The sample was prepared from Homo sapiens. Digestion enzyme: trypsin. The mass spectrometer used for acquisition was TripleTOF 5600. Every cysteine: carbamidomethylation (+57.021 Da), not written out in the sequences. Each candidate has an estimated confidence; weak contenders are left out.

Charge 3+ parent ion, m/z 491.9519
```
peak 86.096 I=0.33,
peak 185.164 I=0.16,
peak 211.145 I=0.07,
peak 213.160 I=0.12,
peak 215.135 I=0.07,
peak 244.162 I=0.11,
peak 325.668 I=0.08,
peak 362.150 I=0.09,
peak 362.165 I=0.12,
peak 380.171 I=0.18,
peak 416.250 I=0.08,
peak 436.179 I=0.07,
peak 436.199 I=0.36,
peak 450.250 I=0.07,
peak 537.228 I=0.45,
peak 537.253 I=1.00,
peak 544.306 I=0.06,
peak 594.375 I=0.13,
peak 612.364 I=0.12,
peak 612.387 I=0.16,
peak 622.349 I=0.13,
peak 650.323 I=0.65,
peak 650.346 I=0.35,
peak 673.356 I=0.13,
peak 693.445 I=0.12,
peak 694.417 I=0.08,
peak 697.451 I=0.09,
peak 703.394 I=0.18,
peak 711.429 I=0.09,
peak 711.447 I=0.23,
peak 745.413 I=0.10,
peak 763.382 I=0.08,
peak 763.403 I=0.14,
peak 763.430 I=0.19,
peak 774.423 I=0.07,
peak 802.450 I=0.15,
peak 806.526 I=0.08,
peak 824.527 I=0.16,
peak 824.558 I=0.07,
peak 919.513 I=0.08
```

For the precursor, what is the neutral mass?
1472.834 Da, which is the difference m/z − 1.00728 multiplied by 3.

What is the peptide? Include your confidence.
VLQTLGVLLTTCR - confident, 99%

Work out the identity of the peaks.
86.096 -> Imm-L/I | 185.164 -> a(2) | 213.160 -> b(2) | 325.668 -> y(5) 2+ | 436.199 -> y(3) | 537.253 -> y(4) | 612.364 -> b(6) | 622.349 -> y(11)-H2O 2+ | 650.323 -> y(5) | 694.417 -> b(7)-NH3 | 711.447 -> b(7) | 745.413 -> y(6)-H2O | 763.403 -> y(6) | 806.526 -> b(8)-H2O | 824.527 -> b(8) | 919.513 -> y(8)

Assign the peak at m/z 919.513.
The signal at m/z 919.513 corresponds to y(8), namely the last 8 residues (GVLLTTCR), charge 1+.

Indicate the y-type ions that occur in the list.
y3, y4, y5, y6 and y8.